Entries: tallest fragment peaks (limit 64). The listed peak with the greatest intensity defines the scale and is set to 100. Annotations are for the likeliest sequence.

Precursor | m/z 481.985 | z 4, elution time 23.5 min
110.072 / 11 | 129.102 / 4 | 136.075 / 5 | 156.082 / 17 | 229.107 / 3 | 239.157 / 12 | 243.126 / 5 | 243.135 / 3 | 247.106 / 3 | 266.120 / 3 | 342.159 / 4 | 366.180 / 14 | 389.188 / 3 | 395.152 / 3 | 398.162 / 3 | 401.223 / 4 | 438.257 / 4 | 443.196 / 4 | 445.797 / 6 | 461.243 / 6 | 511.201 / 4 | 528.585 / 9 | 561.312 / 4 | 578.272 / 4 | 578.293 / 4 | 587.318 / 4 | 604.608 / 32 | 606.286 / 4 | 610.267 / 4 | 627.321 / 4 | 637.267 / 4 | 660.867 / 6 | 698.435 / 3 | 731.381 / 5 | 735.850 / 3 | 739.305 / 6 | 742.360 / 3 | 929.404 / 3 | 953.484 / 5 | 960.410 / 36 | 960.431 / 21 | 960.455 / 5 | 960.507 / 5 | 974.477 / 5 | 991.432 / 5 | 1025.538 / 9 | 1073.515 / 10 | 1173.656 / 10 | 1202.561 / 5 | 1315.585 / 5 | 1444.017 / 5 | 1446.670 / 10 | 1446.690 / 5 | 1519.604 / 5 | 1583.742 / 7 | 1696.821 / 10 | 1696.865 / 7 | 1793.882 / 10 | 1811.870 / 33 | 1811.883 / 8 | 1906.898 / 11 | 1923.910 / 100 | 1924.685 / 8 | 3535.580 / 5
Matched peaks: {"immonium H": 110.072, "y_2": 342.159, "y_6-H2O 2+": 443.196, "b_4-H2O": 461.243, "b_13 3+": 528.585, "y_14 3+": 604.608, "y_4-NH3": 610.267, "y_5-NH3": 739.305, "y_7": 960.431, "y_8": 1073.515, "y_11": 1446.670, "b_13": 1583.742, "y_13": 1696.821}
Possible sequences:
1. IDIHMNQIGFEREWH 90%
Molecular formula: C86H125N25O24S
Intensity explained: 23%
Bond coverage: 6 of 14
Protein: Procollagen-lysine,2-oxoglutarate 5-dioxygenase 1 (PLOD1, Q02809)
Location: 599-613
Neutral mass: 1923.911 Da
Residues the ladder does not order: I3-H4, M5-Q7, G9-E13, W14-H15

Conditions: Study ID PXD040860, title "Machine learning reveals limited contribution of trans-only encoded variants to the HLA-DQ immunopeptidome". The sample was obtained from Homo sapiens. Sample conditions: run type: fraction series; strain: IHW09031; material: HLA-homozygous B lymphoblastoid cells; medium: RPMI with 15% fetal bovine serum and sodium pyruvate; extract: HLA-DQ-bound peptides (SPVL3 antibody affinity eluate); fraction: RP-HPLC fraction 22. Sample preparation did not include digestion with a protease. Tandem mass spectra were obtained on TripleTOF 5600.